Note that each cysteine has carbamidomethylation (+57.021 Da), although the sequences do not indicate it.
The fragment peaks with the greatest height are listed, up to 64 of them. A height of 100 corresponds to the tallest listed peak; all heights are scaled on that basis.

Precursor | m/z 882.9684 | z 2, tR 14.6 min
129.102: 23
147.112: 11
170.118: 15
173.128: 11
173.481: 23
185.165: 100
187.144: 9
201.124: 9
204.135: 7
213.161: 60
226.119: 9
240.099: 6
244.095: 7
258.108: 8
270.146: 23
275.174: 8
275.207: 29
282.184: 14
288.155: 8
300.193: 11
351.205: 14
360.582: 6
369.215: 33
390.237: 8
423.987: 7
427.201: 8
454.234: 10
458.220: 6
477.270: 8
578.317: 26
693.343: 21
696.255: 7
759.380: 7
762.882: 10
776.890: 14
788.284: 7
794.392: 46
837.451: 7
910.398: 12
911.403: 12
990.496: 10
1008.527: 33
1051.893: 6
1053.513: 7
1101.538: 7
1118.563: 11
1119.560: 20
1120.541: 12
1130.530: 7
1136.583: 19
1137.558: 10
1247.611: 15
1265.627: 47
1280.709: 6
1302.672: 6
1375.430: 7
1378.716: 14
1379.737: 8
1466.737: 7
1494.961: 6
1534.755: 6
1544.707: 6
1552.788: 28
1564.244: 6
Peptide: VISSIEQK[hydroxyisobutyryl]TDTSDKK
Probability: 90%
Mods: hydroxyisobutyrylation on K8; Theoretical neutral mass: 1763.9153 Da; Bonds covered: 13 of 14; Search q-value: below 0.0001; Taxon: Mus musculus; Neutral mass: 1763.922 Da
Fragment annotation:
y1 147.112
y2 275.207
y3 390.237
y4 477.270
y5 578.317
y6 693.343
y7 794.392
y8 1008.527
y9 1136.583
y10 1265.627
y11 1378.716
y13 1552.788
y13^2+ 776.890
b2 213.161
b3 300.193
y1-H2O 129.102
y9-H2O 1118.563
y9-NH3 1119.560
y10-H2O 1247.611
y13-H2O 1534.755
b3-H2O 282.184
b4-H2O 369.215
a2 185.165
int(IS-CO) 173.128
int(IS) 201.124
int(EQ-H2O) 240.099
int(EQ) 258.108
int(ISS-H2O) 270.146
int(ISS) 288.155

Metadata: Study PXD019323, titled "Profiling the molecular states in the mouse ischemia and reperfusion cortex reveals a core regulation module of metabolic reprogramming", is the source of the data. The analysed material came from Mus musculus. The protein sample was treated with trypsin for digestion. Instrument: Q Exactive Plus; fragmentation: HCD.